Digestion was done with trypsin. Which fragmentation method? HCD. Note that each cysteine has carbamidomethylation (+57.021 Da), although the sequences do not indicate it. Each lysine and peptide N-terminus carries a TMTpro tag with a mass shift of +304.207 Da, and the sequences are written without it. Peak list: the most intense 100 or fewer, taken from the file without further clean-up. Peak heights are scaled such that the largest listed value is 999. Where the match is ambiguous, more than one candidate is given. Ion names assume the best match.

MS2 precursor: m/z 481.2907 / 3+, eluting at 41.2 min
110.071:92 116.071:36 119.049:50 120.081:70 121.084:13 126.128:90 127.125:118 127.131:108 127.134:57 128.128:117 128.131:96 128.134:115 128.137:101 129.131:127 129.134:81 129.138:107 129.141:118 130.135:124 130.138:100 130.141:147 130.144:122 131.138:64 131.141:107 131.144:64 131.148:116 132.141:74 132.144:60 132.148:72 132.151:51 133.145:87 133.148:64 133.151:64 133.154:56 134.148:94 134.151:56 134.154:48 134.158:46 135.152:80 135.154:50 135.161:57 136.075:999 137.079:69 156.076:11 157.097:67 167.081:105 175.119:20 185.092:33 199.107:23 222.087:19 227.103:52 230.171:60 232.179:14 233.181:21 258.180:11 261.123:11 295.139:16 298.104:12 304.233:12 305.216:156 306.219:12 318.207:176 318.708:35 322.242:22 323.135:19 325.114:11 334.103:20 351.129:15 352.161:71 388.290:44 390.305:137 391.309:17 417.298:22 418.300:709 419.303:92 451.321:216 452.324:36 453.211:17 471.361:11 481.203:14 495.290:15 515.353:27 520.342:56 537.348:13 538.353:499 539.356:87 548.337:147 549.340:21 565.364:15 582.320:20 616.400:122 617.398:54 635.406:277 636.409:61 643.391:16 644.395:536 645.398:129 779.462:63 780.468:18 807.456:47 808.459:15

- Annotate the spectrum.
  y1 at 451.321; y2 at 538.353; y3 at 635.406; y3++ at 318.207; b1 at 418.300; b2 at 515.353; b3 at 644.395; b4 at 807.456; y2-H2O at 520.342; y3-H2O at 617.398; a1 at 390.305; a3 at 616.400; a4 at 779.462; int PS-CO at 157.097; int PS-H2O at 167.081; int PS at 185.092; int PE-CO at 199.107; int PE at 227.103; int YP at 261.123; imm. Y at 136.075; intact tag at 305.216; reporter ion at 126.128; reporter ion at 127.125; reporter ion at 127.131; reporter ion at 127.134; reporter ion at 128.128; reporter ion at 128.131; reporter ion at 128.134; reporter ion at 128.137; reporter ion at 129.131; reporter ion at 129.134; reporter ion at 129.138; reporter ion at 129.141; reporter ion at 130.135; reporter ion at 130.138; reporter ion at 130.141; reporter ion at 130.144; reporter ion at 131.138; reporter ion at 131.141; reporter ion at 131.144; reporter ion at 131.148; reporter ion at 132.141; reporter ion at 132.144; reporter ion at 132.148; reporter ion at 132.151; reporter ion at 133.145; reporter ion at 133.148; reporter ion at 133.151; reporter ion at 133.154; reporter ion at 134.148; reporter ion at 134.151; reporter ion at 134.154; reporter ion at 134.158; reporter ion at 135.152; reporter ion at 135.154; reporter ion at 135.161; imm. Y M+1 at 137.079; intact tag M+1 at 306.219; y3++ M+1 at 318.708; a1 M+1 at 391.309; b1 M+1 at 419.303; y1 M+1 at 452.324; y2 M+1 at 539.356; y3 M+1 at 636.409; b3 M+1 at 645.398; a4 M+1 at 780.468; b4 M+1 at 808.459

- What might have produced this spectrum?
  LPEYPSK 99%